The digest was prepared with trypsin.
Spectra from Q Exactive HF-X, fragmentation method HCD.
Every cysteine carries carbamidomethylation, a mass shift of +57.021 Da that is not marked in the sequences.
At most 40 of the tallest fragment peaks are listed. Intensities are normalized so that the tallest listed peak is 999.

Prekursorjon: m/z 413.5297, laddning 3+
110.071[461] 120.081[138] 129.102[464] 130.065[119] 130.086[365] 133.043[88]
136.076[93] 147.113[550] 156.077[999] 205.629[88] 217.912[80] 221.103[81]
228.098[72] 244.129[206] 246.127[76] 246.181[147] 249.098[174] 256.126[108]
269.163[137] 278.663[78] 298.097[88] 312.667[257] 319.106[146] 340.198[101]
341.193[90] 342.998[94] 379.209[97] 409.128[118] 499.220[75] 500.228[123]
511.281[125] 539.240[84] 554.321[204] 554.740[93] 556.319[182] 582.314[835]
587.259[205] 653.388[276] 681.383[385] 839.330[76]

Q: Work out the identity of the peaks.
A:
110.07 immonium H
133.04 immonium C(cam)
156.08 y1
269.16 y2
319.11 SCA internal
340.20 y3
379.21 b3
499.22 y8^2
500.23 y4
539.24 b4
554.74 y9-NH3^2
587.26 y5

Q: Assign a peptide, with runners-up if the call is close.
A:
  IQHCISCAIH [99%]

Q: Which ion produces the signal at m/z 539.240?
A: Ion b4 is the peak at m/z 539.240: the first 4 residues (IQHC), charge 1+.

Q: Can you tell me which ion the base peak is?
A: The peak at m/z 156.077 comes from y1, that is, the last residue (H), charge 1+.